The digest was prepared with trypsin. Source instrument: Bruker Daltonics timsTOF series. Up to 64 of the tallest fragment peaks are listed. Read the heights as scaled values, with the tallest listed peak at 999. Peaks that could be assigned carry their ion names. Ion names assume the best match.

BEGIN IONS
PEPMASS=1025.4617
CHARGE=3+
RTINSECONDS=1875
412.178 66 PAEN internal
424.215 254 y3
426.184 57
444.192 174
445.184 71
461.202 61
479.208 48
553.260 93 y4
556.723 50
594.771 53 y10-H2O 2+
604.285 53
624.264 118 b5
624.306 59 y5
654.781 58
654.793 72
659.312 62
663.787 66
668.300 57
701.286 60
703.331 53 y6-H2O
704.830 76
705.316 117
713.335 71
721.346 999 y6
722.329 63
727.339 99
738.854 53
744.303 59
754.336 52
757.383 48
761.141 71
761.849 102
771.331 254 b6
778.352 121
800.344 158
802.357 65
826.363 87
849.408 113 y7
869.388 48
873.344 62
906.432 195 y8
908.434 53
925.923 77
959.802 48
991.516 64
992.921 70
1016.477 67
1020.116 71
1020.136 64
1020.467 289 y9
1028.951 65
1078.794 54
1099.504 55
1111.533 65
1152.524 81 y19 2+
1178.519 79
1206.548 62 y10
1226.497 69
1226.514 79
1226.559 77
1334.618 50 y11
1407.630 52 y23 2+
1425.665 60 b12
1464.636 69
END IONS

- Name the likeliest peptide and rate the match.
  M[Oxidation]ITDFFPEDITVEWQWNGQPAENYK
Certainty: almost certain
Alternatives: none

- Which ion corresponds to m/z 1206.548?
  What appears at m/z 1206.548 is y10, namely the last 10 residues (WNGQPAENYK), charge 1+.

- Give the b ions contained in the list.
  b5, b6 and b12.

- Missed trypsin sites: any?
  No.

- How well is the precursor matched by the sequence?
  Since the calculated m/z is 1025.4674, the error works out to -5.6 ppm.